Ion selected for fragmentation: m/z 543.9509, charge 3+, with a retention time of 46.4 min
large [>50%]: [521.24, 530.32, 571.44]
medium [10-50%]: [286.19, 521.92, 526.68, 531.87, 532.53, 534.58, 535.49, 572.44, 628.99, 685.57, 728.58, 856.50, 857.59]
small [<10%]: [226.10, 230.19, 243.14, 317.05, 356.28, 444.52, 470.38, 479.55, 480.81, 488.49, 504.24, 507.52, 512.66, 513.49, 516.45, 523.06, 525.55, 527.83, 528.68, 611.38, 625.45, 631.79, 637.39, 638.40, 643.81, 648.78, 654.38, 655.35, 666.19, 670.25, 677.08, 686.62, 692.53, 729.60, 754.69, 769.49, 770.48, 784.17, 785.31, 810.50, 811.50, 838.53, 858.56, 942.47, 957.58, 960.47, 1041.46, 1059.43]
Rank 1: NQLNGQFGTVPEVAR - fairly confident
Mods: none | Formula: C70H112N22O23 | Mass error: +2.3 ppm | Matched intensity: 54% | Backbone bonds with an ion: 7 of 14 | Observed mass: 1628.831 Da | Residues the ladder does not order: N1-Q2, G5-Q6, F7-T9, P11-A14
Ion assignments: 571.44 -> y5+, 286.19 -> y5++, 670.25 -> y6+, 488.49 -> y9++, 243.14 -> b2+, 356.28 -> b3+, 470.38 -> b4+, 655.35 -> b6+, 960.47 -> b9+, 480.81 -> b9++, 1059.43 -> b10+, 530.32 -> b10++, 728.58 -> b14++, 628.99 -> y12-H2O++, 685.57 -> y13-H2O++, 226.10 -> b2-NH3+, 942.47 -> b9-H2O+, 521.24 -> b10-H2O++, 572.44 -> y5+ 13C

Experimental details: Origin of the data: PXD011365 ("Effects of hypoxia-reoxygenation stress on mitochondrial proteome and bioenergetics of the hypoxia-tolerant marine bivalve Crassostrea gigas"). The sample was sourced from Magallana gigas. Enzyme: trypsin. Fragmentation used: CID. Fragments were measured at unit resolution, so match them within 0.5 m/z.